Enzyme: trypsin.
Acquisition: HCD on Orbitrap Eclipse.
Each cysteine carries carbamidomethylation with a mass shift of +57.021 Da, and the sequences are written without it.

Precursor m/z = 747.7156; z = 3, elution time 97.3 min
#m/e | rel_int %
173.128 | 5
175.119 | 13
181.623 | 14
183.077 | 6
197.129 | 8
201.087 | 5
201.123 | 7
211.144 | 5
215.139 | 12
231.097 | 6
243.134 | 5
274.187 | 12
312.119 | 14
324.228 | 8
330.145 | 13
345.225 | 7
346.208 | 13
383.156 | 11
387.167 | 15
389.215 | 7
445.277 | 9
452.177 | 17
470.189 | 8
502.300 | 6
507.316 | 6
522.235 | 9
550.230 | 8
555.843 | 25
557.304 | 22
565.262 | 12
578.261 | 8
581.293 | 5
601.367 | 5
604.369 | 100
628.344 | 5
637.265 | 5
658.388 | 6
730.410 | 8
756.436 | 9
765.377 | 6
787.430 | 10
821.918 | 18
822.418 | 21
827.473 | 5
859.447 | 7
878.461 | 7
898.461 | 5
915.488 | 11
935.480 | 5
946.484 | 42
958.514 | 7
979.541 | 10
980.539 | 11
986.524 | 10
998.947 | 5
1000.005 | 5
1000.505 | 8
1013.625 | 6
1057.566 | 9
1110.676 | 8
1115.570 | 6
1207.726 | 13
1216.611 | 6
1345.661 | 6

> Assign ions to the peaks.
y3 = 346.21, y4 = 445.28, y6 = 658.39, y7 = 787.43, y8 = 915.49, y9 = 986.52, y10 = 1115.57, y11 = 1216.61, y12 = 1345.66, b2 = 183.08, b3 = 312.12, b4 = 383.16, b5 = 470.19, y8-17 = 898.46, b5-18 = 452.18, b6-18 = 565.26, b9-18 = 878.46

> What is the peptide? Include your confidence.
(-17.03)-QAEASILTVETEAQENVVAQK 0.99

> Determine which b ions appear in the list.
b2, b3, b4 and b5.

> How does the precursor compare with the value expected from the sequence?
The error is +3.5 ppm relative to the theoretical m/z of 747.7130.

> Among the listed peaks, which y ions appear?
y3, y4, y6, y7, y8, y9, y10, y11 and y12.